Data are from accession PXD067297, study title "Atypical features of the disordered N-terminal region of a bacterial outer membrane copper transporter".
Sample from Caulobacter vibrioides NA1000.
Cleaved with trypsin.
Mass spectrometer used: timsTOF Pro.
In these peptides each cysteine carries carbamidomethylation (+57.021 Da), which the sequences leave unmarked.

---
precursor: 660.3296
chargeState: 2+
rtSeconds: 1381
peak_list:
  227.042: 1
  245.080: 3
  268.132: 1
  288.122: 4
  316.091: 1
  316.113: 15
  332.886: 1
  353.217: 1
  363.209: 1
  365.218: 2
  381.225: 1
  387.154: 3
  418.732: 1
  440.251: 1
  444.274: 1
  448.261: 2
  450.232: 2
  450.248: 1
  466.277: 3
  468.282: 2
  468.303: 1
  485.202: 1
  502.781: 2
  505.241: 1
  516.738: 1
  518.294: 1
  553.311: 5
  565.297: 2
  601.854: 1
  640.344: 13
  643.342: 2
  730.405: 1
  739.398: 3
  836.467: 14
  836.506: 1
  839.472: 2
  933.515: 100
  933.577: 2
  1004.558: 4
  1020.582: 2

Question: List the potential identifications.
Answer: (+42.01)-SDAAPPVSSPPPR
Est. probability: 99%

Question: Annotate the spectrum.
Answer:
| m/z | ion |
|---|---|
| 245.080 | b2 |
| 288.122 | a3 |
| 316.113 | b3 |
| 365.218 | APPV internal |
| 387.154 | b4 |
| 418.732 | y8^2 |
| 466.277 | y4 |
| 502.781 | y10^2 |
| 553.311 | y5 |
| 565.297 | PPVSSP internal |
| 640.344 | y6 |
| 739.398 | y7 |
| 836.467 | y8 |
| 933.515 | y9 |
| 1004.558 | y10 |